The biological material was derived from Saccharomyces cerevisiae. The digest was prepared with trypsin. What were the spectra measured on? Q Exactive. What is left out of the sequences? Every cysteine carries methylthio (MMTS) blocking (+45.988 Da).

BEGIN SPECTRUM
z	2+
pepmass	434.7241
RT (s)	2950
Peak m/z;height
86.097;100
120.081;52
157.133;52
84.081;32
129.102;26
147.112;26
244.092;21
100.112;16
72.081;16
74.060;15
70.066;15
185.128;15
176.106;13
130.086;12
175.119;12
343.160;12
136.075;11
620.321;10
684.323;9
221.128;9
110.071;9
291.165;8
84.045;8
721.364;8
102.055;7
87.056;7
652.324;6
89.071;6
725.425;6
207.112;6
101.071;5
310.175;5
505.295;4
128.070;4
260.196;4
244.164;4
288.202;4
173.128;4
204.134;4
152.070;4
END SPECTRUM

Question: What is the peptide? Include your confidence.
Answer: FTDTLSGK [almost certain, 99%]

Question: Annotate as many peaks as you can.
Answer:
147.112 y1
204.134 y2
291.165 y3
505.295 y5
620.321 y6
721.364 y7
129.102 y1-H2O
130.086 y1-NH3
221.128 a2
74.060 imm(T)
84.081 imm(K-NH3)
86.097 imm(L/I)
120.081 imm(F)

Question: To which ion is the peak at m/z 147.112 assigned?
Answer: The ion y1 gives the peak at m/z 147.112; it corresponds to the last residue (K), charge 1+.

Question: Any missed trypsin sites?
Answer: No missed cleavages.